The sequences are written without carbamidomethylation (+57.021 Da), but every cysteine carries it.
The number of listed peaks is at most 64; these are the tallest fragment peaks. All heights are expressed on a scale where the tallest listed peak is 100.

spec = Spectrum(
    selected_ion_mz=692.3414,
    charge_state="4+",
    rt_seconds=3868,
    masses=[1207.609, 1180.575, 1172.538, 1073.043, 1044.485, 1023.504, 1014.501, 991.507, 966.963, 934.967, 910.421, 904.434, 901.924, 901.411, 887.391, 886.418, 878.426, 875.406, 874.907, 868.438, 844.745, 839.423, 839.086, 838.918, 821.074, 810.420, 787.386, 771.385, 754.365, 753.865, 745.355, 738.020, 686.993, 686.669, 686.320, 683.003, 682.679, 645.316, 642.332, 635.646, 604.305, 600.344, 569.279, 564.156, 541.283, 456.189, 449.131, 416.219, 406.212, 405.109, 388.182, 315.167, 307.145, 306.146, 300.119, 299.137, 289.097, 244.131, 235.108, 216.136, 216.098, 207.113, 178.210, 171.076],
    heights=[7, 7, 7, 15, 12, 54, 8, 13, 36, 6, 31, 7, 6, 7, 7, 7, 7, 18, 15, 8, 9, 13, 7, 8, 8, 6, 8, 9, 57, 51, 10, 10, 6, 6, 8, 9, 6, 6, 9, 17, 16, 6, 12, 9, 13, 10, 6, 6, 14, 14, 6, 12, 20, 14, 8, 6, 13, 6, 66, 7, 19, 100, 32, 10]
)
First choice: YAATSQVLLASKDVM(ox)QGTDEHVVCK
P(correct): 99%
Modifications: oxidation on M15; Molecular formula: C117H192N32O41S2; Error: +0.0 ppm; Explained intensity: 64%; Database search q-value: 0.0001; Measured neutral mass: 2765.336 Da
Explained peaks: a2 = 207.113, internal-SQ = 216.098, internal-SK = 216.136, b2 = 235.108, internal-KD = 244.131, b3 = 306.146, y2 = 307.145, internal-SQV = 315.167, internal-ATSQ = 388.182, y3 = 406.212, y5 = 642.332, y18(3+) = 682.679, y6-NH3 = 754.365, y6 = 771.385, y21(3+) = 787.386, y22(3+) = 821.074, y23(3+) = 844.745, y24(3+) = 868.438, y15(2+) = 874.907, y15(2+) 13C = 875.406, y16-CH4SO(2+) = 878.426, y7 = 886.418, y16-H2O(2+) = 901.411, y16(2+) = 910.421, y17-CH4SO(2+) = 934.967, y17(2+) = 966.963, y18-CH4SO(2+) = 991.507, y18-H2O(2+) = 1014.501, y18(2+) = 1023.504, y9 = 1044.485, y19(2+) = 1073.043, y10 = 1172.538, y21(2+) = 1180.575

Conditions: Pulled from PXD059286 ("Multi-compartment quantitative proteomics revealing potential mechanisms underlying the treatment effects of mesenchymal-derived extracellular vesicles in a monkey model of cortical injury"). The sample was obtained from Macaca mulatta. Sample conditions: material: depleted plasma; health: cortical injury of primary motor cortex; time: 14 days after injury (before second infusion). Proteolytic enzyme: trypsin. The instrument was Orbitrap Fusion Lumos, and the fragmentation method was HCD.